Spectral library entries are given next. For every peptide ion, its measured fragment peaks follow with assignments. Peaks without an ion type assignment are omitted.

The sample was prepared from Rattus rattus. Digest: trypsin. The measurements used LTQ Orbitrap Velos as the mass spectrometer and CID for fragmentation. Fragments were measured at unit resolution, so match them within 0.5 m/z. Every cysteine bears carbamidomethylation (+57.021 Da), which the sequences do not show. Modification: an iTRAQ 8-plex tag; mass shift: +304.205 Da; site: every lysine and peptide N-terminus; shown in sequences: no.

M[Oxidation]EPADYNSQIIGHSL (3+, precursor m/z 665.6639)
395.27  1520 [y4-H2O]
413.30  3462 [y4]
414.33  827 [y4 isotope]
452.36  1038 [b1]
508.32  1134 [y5-H2O]
526.27  3015 [y5]
527.35  1089 [y5 isotope]
581.35  1624 [b2]
582.30  492 [b2 isotope]
639.47  1635 [y6]
640.44  690 [y6 isotope]
670.09  1202 [b9-H2O^2]
679.15  1584 [b9^2]
735.66  10000 [b10^2]
749.45  891 [b4]
767.41  1471 [y7]
792.20  6792 [b11^2]
820.67  519 [b12^2]
854.59  962 [y8]
864.52  1785 [b5]
865.47  697 [b5 isotope]
889.26  2419 [b13^2]
932.72  2246 [b14^2]
1027.63  872 [b6]
1028.59  563 [b6 isotope]
1141.53  569 [b7]
Conf.: secure, 99%

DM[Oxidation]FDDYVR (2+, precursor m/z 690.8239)
257.24  648 [y2-NH3]
419.32  781 [y3-H2O]
420.28  9800 [b1]
421.25  1175 [b1 isotope]
437.26  10000 [y3]
438.26  2103 [y3 isotope]
534.37  329 [y4-H2O]
552.22  6946 [y4]
553.30  2167 [y4 isotope]
567.35  383 [b2]
650.38  708 [y5-NH3]
814.46  811 [y6]
815.41  365 [y6 isotope]
829.39  1638 [b4]
830.42  530 [b4 isotope]
944.42  1533 [b5]
945.40  561 [b5 isotope]
961.46  1023 [y7]
962.53  494 [y7 isotope]
Conf.: probable, 95%

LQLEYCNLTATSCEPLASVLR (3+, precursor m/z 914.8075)
387.36  975 [y3]
418.39  1470 [b1]
474.35  3518 [y4]
475.43  833 [y4 isotope]
545.34  1427 [y5]
546.36  1517 [b2]
658.45  938 [y6]
659.48  1561 [b3]
670.17  5674 [b8^2]
702.80  664 [y13^2]
720.68  3149 [b9^2]
747.16  4985 [b10-H2O^2]
755.58  10000 [y7]
756.58  2998 [y7 isotope]
788.57  2803 [b4]
789.59  1271 [b4 isotope]
797.68  1306 [b11-H2O^2]
806.44  923 [b11^2]
840.92  1442 [b12-H2O^2]
884.61  4929 [y8]
885.61  2286 [y8 isotope]
951.64  1797 [b5]
952.72  659 [b5 isotope]
985.76  789 [b14-H2O^2]
994.61  1978 [b14^2]
1044.64  5439 [y9]
1045.66  3245 [y9 isotope]
1111.62  1174 [b6]
1112.64  947 [b6 isotope]
1131.62  3037 [y10]
1132.72  1782 [y10 isotope]
1135.35  5923 [b17^2]
1178.78  977 [b18^2]
1219.05  839 [b19-H2O^2]
1225.62  1740 [b7]
1226.66  828 [b7 isotope]
1232.64  2595 [y11]
1233.66  2261 [y11 isotope]
1284.80  1818 [b20^2]
1303.77  1157 [y12]
1338.63  2288 [b8]
1339.70  1533 [b8 isotope]
1404.78  753 [y13]
1439.68  2098 [b9]
1440.81  1295 [b9 isotope]
1510.74  2551 [b10]
1511.81  1417 [b10 isotope]
1611.74  1497 [b11]
1612.87  911 [b11 isotope]
Conf.: secure, 99%

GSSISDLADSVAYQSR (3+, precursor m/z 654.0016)
262.22  834 [y2]
390.32  1492 [y3]
449.36  351 [b2]
482.93  2456 [b7^2]
509.41  342 [b8-H2O^2]
518.42  3613 [b8^2]
535.26  284 [y4-H2O]
553.30  7036 [y4]
554.29  1560 [y4 isotope]
566.93  448 [b9-H2O^2]
575.91  621 [b9^2]
606.38  434 [y5-H2O]
610.42  1798 [b10-H2O^2]
619.47  3462 [b10^2]
624.35  10000 [y5]
625.36  2151 [y5 isotope]
660.07  5317 [b11-H2O^2]
669.06  2261 [b11^2]
704.60  6729 [b12^2]
723.43  1091 [y6]
724.47  375 [y6 isotope]
736.51  396 [b5]
786.17  1709 [b13^2]
810.51  820 [y7]
811.50  229 [y7 isotope]
851.49  2078 [b6]
852.52  521 [b6 isotope]
893.76  1395 [b15^2]
907.45  523 [y8-H2O]
908.55  242 [y8-H2O isotope]
925.56  1257 [y8]
926.49  436 [y8 isotope]
964.60  995 [b7]
965.63  265 [b7 isotope]
978.53  355 [y9-H2O]
996.54  417 [y9]
997.62  179 [y9 isotope]
1035.65  494 [b8]
1036.64  190 [b8 isotope]
1150.52  202 [b9]
1219.64  1071 [b10-H2O]
1220.64  482 [b10-H2O isotope]
Conf.: secure, 99%

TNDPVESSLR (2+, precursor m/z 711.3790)
406.35  251 [b1]
462.31  1333 [y4]
463.28  163 [y4 isotope]
520.31  377 [b2]
591.25  367 [y5]
592.24  102 [y5 isotope]
617.34  1122 [b3-H2O]
635.36  6338 [b3]
636.34  1160 [b3 isotope]
769.49  471 [y7-H2O]
787.50  10000 [y7]
788.48  3210 [y7 isotope]
831.54  226 [b5]
832.62  115 [b5 isotope]
902.46  355 [y8]
903.48  125 [y8 isotope]
960.52  486 [b6]
961.55  197 [b6 isotope]
1016.56  654 [y9]
1017.65  271 [y9 isotope]
1117.59  1953 [b8-NH3]
1118.58  943 [b8-NH3 isotope]
1134.62  116 [b8]
Conf.: secure, 99%

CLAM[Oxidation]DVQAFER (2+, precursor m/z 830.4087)
451.41  857 [y3]
465.33  2649 [b1]
550.42  763 [a2]
578.41  2164 [b2]
649.46  2731 [b3]
749.54  10000 [y6]
750.55  2950 [y6 isotope]
847.53  3898 [y7-NH3]
848.56  961 [y7-NH3 isotope]
911.54  3364 [b5]
912.54  1080 [b5 isotope]
1082.57  1517 [y9]
1083.55  866 [y9 isotope]
1195.65  1557 [y10]
1196.61  833 [y10 isotope]
Conf.: secure, 99%